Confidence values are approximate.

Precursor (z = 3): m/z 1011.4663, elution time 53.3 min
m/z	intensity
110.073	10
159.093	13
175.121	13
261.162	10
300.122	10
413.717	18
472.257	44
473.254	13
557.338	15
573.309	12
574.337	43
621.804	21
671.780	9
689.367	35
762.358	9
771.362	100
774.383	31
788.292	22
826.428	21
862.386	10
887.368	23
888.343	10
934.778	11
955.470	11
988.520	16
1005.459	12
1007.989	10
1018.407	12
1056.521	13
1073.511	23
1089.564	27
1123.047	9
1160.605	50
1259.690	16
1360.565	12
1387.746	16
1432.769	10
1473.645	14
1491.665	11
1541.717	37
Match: DDGSFEHVMTASTIPSDWTEHN(+0.98)GSAALR
Confidence: fairly confident
PTMs: deamidation on N22
Error: +17.0 ppm
Intensity explained: 64%
Cleavages seen: 12 of 27
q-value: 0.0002
Order not fixed by the main ion series: G3-H7, T10-I14, P15-D17, G23-L27
Identified fragments:
* 175.121 = y1
* 574.337 = y6
* 689.367 = y7
* 826.428 = y8
* 413.717 = y8(2+)
* 955.470 = y9
* 1056.521 = y10
* 621.804 = y11(2+)
* 1541.717 = y14
* 771.362 = y14(2+)
* 1007.989 = y19(2+)
* 1073.511 = y20(2+)
* 1123.047 = y21(2+)
* 934.778 = y26(3+)
* 788.292 = b7
* 887.368 = b8
* 1018.407 = b9
* 1491.665 = b14
* 762.358 = y14-H2O(2+)
* 1360.565 = b13-H2O
* 1473.645 = b14-H2O
* 1005.459 = precursor-H2O(3+)
* 300.122 = PSD internal
* 110.073 = imm H
* 159.093 = imm W

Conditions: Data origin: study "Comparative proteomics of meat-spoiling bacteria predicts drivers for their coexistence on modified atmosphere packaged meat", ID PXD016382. Sample conditions: material: bacterial cells; medium: meat simulation medium; time: exponential growth phase. Proteins were proteolysed with trypsin. Instrument: Q Exactive HF-X; fragmentation: HCD.